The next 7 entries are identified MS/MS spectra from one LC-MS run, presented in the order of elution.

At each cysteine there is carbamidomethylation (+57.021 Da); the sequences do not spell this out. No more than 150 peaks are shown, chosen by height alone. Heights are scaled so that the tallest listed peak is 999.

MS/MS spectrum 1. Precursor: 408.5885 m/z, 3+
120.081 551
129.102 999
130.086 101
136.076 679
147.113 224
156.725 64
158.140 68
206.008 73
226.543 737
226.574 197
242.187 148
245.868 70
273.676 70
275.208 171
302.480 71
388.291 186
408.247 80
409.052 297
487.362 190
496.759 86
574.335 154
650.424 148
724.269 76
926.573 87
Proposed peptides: {"FKANIYVLKK": 0.99}
Chemical formula: C60H98N14O13
Measured neutral mass: 1222.744 Da
Peak annotations: imm(F) 120.08, y1-H2O 129.10, y1-NH3 130.09, imm(Y) 136.08, y1 147.11, int LK 242.19, y2 275.21, y3 388.29, y4 487.36, b5 574.34, y5 650.42

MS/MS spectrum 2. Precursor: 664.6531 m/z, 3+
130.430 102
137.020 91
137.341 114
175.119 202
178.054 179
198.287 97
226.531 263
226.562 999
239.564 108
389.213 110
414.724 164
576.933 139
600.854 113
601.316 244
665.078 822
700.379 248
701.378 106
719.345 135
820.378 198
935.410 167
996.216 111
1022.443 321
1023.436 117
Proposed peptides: {"MRELAVQAASDTNTDVDR": 0.99}
Chemical formula: C79H134N26O32S
Measured neutral mass: 1990.937 Da
Peak annotations: y1 175.12, y3 389.21, b7++ 414.72, b5 601.32, b6 700.38, b6 isotope 701.38, y6 719.35, y7 820.38, y8 935.41, y9 1022.44

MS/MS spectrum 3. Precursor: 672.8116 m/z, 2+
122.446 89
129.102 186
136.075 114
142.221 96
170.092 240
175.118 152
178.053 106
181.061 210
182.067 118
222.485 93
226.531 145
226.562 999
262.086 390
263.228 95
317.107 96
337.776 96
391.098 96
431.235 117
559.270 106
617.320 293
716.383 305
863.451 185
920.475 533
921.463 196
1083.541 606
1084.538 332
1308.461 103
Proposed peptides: {"NM[+15.9949]YGFVWQGAR": 0.99}
Chemical formula: C61H85N17O16S
Measured neutral mass: 1343.609 Da
Peak annotations: imm(Y) 136.08, y1 175.12, b2 262.09, y4 431.24, y5 617.32, y6 716.38, y7 863.45, y8 920.48, y9 1083.54, y9 isotope 1084.54

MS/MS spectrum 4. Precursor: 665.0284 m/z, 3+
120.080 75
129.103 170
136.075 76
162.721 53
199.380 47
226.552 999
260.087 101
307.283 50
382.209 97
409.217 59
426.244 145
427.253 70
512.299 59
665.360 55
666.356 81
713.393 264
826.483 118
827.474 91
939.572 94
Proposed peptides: {"SDGVSVGAPGVQILSTVPGPR": 0.90}
Chemical formula: C86H145N25O29
Measured neutral mass: 1992.063 Da
Peak annotations: b3 260.09, int PGVQ 382.21, y4-NH3 409.22, y4 426.24, y7 713.39, y8 826.48, y9 939.57

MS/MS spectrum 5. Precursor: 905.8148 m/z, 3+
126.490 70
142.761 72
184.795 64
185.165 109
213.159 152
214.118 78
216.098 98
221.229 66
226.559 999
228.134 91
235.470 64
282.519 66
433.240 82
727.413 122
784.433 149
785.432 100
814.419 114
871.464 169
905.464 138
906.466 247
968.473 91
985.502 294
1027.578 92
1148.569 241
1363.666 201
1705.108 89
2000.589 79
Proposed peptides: {"VIVQESGTLVVNISQYNSGPVVEGAR": 0.90}
Chemical formula: C118H195N33O40
Measured neutral mass: 2714.423 Da
Peak annotations: a2 185.17, b2 213.16, int VN 214.12, int SQ 216.10, int VQ 228.13, y7 727.41, y8 784.43, y8 isotope 785.43, b8 814.42, y9 871.46, y10-NH3 968.47, y10 985.50, y11 1148.57, y13 1363.67

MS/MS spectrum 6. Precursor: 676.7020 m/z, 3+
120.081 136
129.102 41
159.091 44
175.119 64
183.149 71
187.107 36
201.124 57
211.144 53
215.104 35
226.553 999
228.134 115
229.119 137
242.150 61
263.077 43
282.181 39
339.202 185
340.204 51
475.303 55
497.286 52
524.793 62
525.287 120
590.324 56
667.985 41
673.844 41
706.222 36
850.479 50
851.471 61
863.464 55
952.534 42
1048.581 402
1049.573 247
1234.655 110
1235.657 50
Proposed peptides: {"IDVQPLQWPTFLDATKR": 0.90}
Chemical formula: C94H146N24O26
Measured neutral mass: 2027.084 Da
Peak annotations: imm(F) 120.08, imm(W) 159.09, y1 175.12, a2 201.12, b2 229.12, int QPL 339.20, int QPL isotope 340.20, y4 475.30, y9++ 524.79, y5 590.32, y7 850.48, y9 1048.58, y10 1234.66, y10 isotope 1235.66

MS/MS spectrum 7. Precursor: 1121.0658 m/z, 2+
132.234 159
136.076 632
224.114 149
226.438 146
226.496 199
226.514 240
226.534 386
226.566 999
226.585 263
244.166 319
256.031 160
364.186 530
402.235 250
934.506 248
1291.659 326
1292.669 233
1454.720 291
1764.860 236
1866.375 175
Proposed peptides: {"SLYIFYYNATAFSAAGVSAPK": 0.90}
Chemical formula: C107H153N23O30
Measured neutral mass: 2240.117 Da
Peak annotations: imm(Y) 136.08, y2 244.17, b3 364.19, y4 402.24, y10 934.51, y14 1291.66, y14 isotope 1292.67, y17 1764.86

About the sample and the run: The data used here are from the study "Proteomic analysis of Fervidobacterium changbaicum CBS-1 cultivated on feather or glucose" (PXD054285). Organism of origin: Fervidobacterium changbaicum. Bead-beating protein extraction, short SDS-PAGE migration, single band excision, cysteine alkylation, trypsin digestion; Exploris 480 data-dependent acquisition, label-free spectral counting. Recorded for this sample: strain: CBS-1; genome: CP026721. Proteins were proteolysed with trypsin. The instrument in this experiment was Orbitrap Exploris 480.